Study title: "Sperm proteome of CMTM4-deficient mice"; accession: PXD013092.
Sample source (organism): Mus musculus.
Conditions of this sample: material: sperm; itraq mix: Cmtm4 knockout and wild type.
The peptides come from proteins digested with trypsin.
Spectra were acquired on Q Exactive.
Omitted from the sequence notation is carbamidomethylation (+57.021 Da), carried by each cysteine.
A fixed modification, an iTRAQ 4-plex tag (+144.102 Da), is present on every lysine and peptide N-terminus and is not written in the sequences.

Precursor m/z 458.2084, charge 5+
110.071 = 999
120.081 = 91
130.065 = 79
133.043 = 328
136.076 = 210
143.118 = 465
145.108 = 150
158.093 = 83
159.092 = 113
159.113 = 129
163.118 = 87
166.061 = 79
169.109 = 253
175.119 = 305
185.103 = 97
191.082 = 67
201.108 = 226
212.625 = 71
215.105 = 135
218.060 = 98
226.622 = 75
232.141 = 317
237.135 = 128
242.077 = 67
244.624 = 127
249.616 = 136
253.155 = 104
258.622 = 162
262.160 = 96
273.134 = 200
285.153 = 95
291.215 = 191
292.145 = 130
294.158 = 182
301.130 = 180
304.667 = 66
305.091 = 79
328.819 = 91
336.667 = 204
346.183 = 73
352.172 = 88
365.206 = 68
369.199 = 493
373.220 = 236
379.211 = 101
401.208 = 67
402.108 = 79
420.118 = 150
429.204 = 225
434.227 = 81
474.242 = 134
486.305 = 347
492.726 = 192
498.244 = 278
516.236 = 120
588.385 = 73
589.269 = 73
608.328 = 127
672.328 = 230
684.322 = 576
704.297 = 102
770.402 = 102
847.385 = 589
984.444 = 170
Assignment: M[Oxidation]HSVGICGSDVHYWEHGR [confident]
PTMs: oxidation on M1 | Formula: C95[13C]3H143N30[15N]O29S2 | Calculated monoisotopic mass: 2286.0180 Da | Mass error: -5.4 ppm | Matched intensity: 66% | Protein match: Sorbitol dehydrogenase (Sord, Q64442) | Species: Mus musculus | Stretches of unproven order: V4-G5, I6-V11
Labelled peaks: 110.071 (immonium H); 847.385 (y6+); 684.322 (y5+); 369.199 (y3+); 133.043 (immonium C(cam)); 232.141 (y2+); 175.119 (y1+); 498.244 (y4+); 672.328 (b5+); 429.204 (b2+); 136.076 (immonium Y); 336.667 (b5++); 273.134 (internal HY-CO); 492.726 (y7++); 301.130 (internal HY); 984.444 (y7+); 258.622 (b3++); 145.108 (tag ion); 420.118 (internal CGSD); 249.616 (b3-H2O++); 215.105 (b2++); 292.145 (b1+); 237.135 (internal VH); 608.328 (b5-CH4SO+); 516.236 (b3+); 159.092 (immonium W); 218.060 (internal CG); 185.103 (y3++); 328.819 (y7+++); 352.172 (y3-NH3+); 158.093 (y1-NH3+); 305.091 (internal CGS); 365.206 (b2-CH4SO+); 401.208 (a2+)